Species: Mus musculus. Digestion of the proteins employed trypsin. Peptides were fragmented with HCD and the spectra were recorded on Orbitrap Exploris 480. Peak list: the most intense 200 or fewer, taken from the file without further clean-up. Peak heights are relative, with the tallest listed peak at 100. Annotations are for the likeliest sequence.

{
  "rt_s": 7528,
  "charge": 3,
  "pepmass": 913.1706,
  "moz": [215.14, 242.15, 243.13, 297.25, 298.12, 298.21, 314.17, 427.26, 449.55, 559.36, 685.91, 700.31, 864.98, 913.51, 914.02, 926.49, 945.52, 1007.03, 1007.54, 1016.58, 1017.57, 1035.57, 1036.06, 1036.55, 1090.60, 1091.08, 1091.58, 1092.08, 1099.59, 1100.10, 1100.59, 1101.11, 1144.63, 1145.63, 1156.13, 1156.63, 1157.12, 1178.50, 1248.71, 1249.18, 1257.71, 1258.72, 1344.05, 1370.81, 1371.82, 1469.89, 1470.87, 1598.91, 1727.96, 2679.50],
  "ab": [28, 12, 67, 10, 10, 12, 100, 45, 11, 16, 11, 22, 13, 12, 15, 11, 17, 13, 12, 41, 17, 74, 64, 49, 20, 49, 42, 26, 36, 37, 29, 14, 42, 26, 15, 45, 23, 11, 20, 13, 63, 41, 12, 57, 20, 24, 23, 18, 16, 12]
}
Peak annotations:
559.36 y5
945.52 y8 +EKE
1016.58 y9 +A
1144.63 y10 +Q
1257.71 y11 +L
1370.81 y12 +I
685.91 y12²⁺
1469.89 y13 +V
1598.91 y14 +E
1727.96 y15 +E
1035.57 y19²⁺
1099.59 y20²⁺ +Q
1156.13 y21²⁺ +L
243.13 b2 +LE
314.17 b3 +A
427.26 b4 +L
1090.60 y20-H2O²⁺
1091.08 y20-NH3²⁺
215.14 a2
242.15 int(LQ)
298.21 int(ALL)
1036.06 y19²⁺ isotope
1091.58 y20-NH3²⁺ isotope
1092.08 y20-NH3²⁺ 2nd isotope
1100.10 y20²⁺ isotope
1100.59 y20²⁺ 2nd isotope
1145.63 y10 isotope
1371.82 y12 isotope
Best match: LEALLQGGEVEEVILQAEKELSLAR
Match confidence: very strong, 99%
Calculated monoisotopic mass: 2736.4909 Da | Error: -0.3 ppm | Backbone bonds with an ion: 14 of 24 | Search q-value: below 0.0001 | Organism: Mus musculus | Measured neutral mass: 2736.490 Da | Stretches of unproven order: L1-E2, G7-V10, E18-E20, L21-R25